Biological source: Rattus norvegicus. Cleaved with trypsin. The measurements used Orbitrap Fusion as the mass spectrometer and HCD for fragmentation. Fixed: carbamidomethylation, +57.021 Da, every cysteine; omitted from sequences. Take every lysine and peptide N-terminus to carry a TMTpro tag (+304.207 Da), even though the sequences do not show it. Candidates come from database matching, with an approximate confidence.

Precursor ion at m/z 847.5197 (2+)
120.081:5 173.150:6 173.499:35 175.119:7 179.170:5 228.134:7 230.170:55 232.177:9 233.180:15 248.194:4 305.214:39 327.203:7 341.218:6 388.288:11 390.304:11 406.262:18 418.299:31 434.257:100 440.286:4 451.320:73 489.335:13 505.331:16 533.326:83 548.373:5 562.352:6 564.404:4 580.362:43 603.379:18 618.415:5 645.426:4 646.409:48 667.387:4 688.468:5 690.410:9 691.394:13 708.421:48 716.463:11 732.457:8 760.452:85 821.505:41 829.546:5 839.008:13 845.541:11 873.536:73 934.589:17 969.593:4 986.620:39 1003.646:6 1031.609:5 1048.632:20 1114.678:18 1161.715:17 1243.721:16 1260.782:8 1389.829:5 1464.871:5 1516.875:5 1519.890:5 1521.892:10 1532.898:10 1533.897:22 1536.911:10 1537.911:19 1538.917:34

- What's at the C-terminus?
  The residue is lysine (K).

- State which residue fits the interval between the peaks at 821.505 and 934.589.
  A gap of 113.084 fits leucine or isoleucine (L/I), residue mass 113.084.

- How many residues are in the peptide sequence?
  9 residues long.

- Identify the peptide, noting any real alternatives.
  EVLNLLQEK
How sure: very high, 99%

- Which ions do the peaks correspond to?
  228.134: LN internal, 305.214: tag ion, 327.203: VLN internal, 341.218: LNL internal, 406.262: a1, 434.257: b1, 440.286: VLNL internal, 451.320: y1, 505.331: a2, 533.326: b2, 562.352: y2-H2O, 580.362: y2, 618.415: a3, 646.409: b3, 690.410: y3-H2O, 691.394: y3-NH3, 708.421: y3, 732.457: a4, 760.452: b4, 821.505: y4, 839.008: precursor-NH3²⁺, 845.541: a5, 873.536: b5, 934.589: y5, 969.593: b6-NH3, 986.620: b6, 1031.609: y6-NH3, 1048.632: y6, 1114.678: b7, 1161.715: y7, 1243.721: b8, 1260.782: y8

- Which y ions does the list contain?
  y1, y2, y3, y4, y5, y6, y7 and y8.